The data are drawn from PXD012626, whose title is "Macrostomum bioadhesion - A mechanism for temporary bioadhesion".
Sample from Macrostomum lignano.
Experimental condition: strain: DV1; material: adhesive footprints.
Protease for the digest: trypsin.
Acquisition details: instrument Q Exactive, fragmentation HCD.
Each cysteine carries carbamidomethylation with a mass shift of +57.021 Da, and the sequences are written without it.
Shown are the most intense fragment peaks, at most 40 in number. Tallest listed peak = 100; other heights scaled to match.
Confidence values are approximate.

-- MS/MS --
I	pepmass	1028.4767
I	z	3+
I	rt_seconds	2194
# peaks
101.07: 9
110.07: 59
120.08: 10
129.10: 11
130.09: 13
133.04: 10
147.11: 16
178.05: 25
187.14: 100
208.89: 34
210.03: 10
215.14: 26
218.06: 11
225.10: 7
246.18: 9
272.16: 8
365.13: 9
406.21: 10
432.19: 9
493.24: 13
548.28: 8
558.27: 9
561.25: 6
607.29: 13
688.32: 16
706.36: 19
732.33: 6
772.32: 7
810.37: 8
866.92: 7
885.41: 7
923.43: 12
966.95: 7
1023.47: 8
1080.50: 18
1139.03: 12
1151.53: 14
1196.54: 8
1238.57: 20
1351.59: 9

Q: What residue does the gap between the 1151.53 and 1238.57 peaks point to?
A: With a residue mass of 87.03, serine (S) matches the gap of 87.04.

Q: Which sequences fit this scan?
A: TLGCFIDTGDRDLPFHSAGTTDVNSCVK
Certainty: 0.99
Close rivals: none

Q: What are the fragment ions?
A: 110.07 = immonium H; 120.08 = immonium F; 129.10 = y1-H2O; 130.09 = y1-NH3; 133.04 = immonium C(cam); 147.11 = y1; 187.14 = a2; 215.14 = b2; 218.06 = int GC; 225.10 = int HS; 246.18 = y2; 272.16 = b3; 365.13 = int GCF; 406.21 = y3; 432.19 = b4; 493.24 = y4; 561.25 = b5-H2O; 607.29 = y5; 688.32 = y13^2; 706.36 = y6; 810.37 = y15^2; 866.92 = y16^2; 923.43 = b16^2; 966.95 = b17^2; 1023.47 = y9; 1080.50 = y10; 1139.03 = y21^2; 1151.53 = y11; 1196.54 = y22^2; 1238.57 = y12; 1351.59 = b12

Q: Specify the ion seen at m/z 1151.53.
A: m/z: 1151.53 | Ion: y11 | Description: the last 11 residues (AGTTDVNSCVK), charge 1+

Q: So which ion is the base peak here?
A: m/z 187.14 is labelled a2, which refers to the first 2 residues (TL), charge 1+, minus CO.

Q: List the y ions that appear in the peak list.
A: y1, y2, y3, y4, y5, y6, y9, y10, y11, y12, y13, y15, y16, y21 and y22.

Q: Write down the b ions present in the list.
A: b2, b3, b4, b12, b16 and b17.